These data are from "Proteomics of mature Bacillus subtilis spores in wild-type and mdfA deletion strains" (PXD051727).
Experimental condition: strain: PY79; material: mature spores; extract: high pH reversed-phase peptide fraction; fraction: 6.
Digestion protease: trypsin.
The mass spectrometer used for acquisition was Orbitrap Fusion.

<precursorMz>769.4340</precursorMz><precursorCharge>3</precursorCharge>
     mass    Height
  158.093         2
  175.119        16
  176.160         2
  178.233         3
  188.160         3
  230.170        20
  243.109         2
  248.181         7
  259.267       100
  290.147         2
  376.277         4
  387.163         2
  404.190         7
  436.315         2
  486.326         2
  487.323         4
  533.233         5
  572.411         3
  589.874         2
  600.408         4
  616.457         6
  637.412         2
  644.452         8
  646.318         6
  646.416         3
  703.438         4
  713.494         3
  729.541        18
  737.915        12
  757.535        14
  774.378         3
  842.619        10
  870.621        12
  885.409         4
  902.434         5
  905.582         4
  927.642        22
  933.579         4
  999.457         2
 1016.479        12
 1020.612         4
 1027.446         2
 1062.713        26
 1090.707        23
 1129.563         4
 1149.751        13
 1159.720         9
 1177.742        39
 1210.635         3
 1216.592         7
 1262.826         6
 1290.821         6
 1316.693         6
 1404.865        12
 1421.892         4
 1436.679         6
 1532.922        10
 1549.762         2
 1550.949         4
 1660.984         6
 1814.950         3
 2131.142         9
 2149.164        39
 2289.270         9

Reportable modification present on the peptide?
Yes. Reportable: a TMT 6/10/11-plex tag on the N-terminus and a TMT 6/10/11-plex tag on K2.

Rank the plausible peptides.
(tmt)-GK(tmt)LLGYSINQQIENDR, confident, 99%

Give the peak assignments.
158.093 -> y1-NH3, 175.119 -> y1, 230.170 -> tag ion, 243.109 -> internal-NQ, 290.147 -> y2, 387.163 -> y3-NH3, 404.190 -> y3, 533.233 -> y4, 616.457 -> a2, 644.452 -> b2, 646.318 -> y5, 729.541 -> a3, 757.535 -> b3, 774.378 -> y6, 870.621 -> b4, 885.409 -> y7-NH3, 902.434 -> y7, 927.642 -> b5, 999.457 -> y8-NH3, 1016.479 -> y8, 1062.713 -> a6, 1090.707 -> b6, 1129.563 -> y9, 1159.720 -> b7-H2O, 1177.742 -> b7, 1216.592 -> y10, 1262.826 -> a8, 1290.821 -> b8, 1404.865 -> b9, 1436.679 -> y12, 1532.922 -> b10, 1549.762 -> y13, 1660.984 -> b11

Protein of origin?
Global transcriptional regulator CodY (codY, P39779), residues 46 to 61.

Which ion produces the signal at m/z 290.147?
m/z 290.147: y2, the last 2 residues (DR), charge 1+.